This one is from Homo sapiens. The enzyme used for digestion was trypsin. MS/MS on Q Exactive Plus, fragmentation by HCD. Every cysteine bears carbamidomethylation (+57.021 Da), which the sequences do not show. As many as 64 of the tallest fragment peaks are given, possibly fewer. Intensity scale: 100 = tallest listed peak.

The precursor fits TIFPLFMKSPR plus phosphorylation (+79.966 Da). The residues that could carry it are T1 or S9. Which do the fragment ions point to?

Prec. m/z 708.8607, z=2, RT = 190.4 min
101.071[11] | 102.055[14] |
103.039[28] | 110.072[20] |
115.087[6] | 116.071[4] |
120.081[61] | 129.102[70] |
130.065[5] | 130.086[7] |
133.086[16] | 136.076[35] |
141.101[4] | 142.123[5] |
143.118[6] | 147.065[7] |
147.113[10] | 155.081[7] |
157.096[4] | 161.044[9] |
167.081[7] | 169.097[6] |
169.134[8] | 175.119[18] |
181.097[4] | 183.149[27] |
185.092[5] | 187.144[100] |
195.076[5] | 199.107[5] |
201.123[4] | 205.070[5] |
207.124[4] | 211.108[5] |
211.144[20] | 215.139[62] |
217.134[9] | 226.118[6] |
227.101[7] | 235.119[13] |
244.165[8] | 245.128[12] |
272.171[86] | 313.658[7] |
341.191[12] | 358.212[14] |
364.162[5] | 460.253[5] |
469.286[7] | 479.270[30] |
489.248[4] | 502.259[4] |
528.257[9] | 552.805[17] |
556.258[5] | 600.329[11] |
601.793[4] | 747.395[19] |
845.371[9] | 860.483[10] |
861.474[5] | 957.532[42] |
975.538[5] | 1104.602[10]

S9 fits b2 at 215.139, y8++ at 528.257 and y6 at 845.371; the alternative, T1, fails to. S9 is the modified position, so the peptide reads TIFPLFMKS[Phospho]PR.

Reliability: 0.99
Peaks accounted for: imm. F (120.081); y1 (175.119); int(PL-CO) (183.149); a2 (187.144); int(PL) (211.144); b2 (215.139); int(FP-CO) (217.134); int(FP) (245.128); y2 (272.171); y3-H3PO4 (341.191); int(IFP) (358.212); y4-H3PO4 (469.286); y8-H3PO4++ (479.270); y8++ (528.257); y9-H3PO4++ (552.805); y5-H3PO4 (600.329); y9++ (601.793); y6-H3PO4 (747.395); y6 (845.371); y7-H3PO4 (860.483); y8-H3PO4 (957.532); y9-H3PO4 (1104.602)